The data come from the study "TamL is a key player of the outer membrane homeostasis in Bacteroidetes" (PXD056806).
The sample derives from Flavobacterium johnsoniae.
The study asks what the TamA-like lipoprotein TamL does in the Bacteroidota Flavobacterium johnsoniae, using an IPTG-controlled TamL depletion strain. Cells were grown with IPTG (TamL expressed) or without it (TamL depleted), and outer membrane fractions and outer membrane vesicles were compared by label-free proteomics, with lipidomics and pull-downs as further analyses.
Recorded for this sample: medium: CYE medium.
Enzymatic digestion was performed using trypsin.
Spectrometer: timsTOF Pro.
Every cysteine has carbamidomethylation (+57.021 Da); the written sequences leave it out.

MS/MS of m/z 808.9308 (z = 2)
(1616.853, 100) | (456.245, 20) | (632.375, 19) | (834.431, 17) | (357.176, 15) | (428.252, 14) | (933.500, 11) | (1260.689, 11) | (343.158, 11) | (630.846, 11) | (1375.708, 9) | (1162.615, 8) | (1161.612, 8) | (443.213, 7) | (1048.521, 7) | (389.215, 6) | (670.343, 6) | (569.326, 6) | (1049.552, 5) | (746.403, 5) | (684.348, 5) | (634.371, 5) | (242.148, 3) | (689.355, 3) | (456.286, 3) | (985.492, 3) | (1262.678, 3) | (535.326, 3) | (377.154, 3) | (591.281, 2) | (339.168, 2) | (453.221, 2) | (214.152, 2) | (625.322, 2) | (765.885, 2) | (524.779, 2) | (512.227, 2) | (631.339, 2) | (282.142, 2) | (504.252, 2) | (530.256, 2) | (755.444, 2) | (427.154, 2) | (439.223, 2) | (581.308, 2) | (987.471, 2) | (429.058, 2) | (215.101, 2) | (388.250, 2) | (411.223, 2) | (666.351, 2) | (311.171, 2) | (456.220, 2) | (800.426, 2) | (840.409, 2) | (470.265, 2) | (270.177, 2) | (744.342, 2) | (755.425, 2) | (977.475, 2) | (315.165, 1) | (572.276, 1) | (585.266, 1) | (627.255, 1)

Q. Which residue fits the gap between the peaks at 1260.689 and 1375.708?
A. The gap comes to 115.019. The residue that fits is aspartate (D), residue mass 115.027.

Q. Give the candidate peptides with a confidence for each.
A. GAIDVIDVSDPYKPK, probability 99%

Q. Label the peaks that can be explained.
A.
| m/z | ion |
|---|---|
| 214.152 | a3 |
| 215.101 | DV internal |
| 242.148 | b3 |
| 339.168 | b4-H2O |
| 357.176 | b4 |
| 389.215 | PYK internal |
| 428.252 | a5 |
| 443.213 | DVID internal |
| 456.245 | b5 |
| 535.326 | y4 |
| 569.326 | b6 |
| 581.308 | y10++ |
| 630.846 | y11++ |
| 632.375 | y5 |
| 666.351 | b7-H2O |
| 684.348 | b7 |
| 800.426 | p-NH3++ |
| 834.431 | y7 |
| 933.500 | y8 |
| 985.492 | b10 |
| 1048.521 | y9 |
| 1161.612 | y10 |
| 1162.615 | y10 isotope |
| 1260.689 | y11 |
| 1375.708 | y12 |
| 1616.853 | p |

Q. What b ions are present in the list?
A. b3, b4, b5, b6, b7 and b10.

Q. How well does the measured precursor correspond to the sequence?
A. The calculated m/z is 808.9301, so the error is +0.8 ppm.